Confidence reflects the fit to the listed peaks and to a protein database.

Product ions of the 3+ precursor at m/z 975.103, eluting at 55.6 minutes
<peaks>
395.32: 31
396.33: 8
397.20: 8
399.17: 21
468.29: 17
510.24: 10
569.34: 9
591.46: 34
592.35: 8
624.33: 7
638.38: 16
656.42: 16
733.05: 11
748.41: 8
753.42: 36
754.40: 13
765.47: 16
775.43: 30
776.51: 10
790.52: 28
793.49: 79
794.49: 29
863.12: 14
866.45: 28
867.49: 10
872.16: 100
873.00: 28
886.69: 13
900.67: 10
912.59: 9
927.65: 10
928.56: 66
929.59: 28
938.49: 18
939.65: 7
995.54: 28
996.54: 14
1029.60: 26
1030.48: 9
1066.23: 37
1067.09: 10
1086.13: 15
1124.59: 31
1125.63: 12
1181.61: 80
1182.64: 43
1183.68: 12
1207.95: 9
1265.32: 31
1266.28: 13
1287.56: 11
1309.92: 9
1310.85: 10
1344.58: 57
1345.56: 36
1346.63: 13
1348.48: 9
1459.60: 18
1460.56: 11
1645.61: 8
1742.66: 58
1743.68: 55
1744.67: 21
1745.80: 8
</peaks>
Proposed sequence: (+304.21)-YTSHYPQPGEDGYEEINEDYGR (confident, 99%)
Elemental formula: C121[13C]7H179N32[15N]O46
Calculated mass: 2922.2887 Da
Intensity explained: 83%
From protein: Solute carrier family 35 member G2 (Slc35g2, Q5M7A3)
Residues: 26-47
Neutral mass: 2922.287 Da
Peak labels: y3+ (395.32), y4+ (510.24), y6+ (753.42), y7+ (866.45), y8+ (995.54), y9+ (1124.59), y10+ (1287.56), y11+ (1344.58), y12+ (1459.60), y14+ (1645.61), y15+ (1742.66), y15++ (872.16), y18++ (1066.23), b1+ (468.29), b2+ (569.34), b3+ (656.42), b4+ (793.49), b4++ (397.20), b7+ (1181.61), b7++ (591.46), b10++ (733.05), b11++ (790.52), b13++ (900.67), b15++ (1029.60), b16++ (1086.13), b18++ (1207.95), b19++ (1265.32), y15-H2O++ (863.12), b3-H2O+ (638.38), b4-H2O+ (775.43), b5-H2O+ (938.49), a4+ (765.47), a5+ (928.56), y3+ iso1 (396.33), y6+ iso1 (754.40), b4-H2O+ iso1 (776.51), b4+ iso1 (794.49), y7+ iso1 (867.49), b5-H2O+ iso1 (939.65), y8+ iso1 (996.54), y9+ iso1 (1125.63), b7+ iso1 (1182.64), y11+ iso1 (1345.56), y12+ iso1 (1460.56), y15+ iso1 (1743.68)

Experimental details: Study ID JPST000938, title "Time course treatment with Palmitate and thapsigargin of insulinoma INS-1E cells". Species sampled: Rattus rattus. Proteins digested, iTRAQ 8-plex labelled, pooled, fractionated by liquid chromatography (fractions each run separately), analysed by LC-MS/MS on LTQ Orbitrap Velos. Recorded for this sample: material: INS-1E insulinoma cells; strain: INS-1E. Proteins were proteolysed with trypsin. Fragmentation was carried out by CID, with LTQ Orbitrap Velos as the instrument. Expect fragment mass errors of up to 0.5 m/z.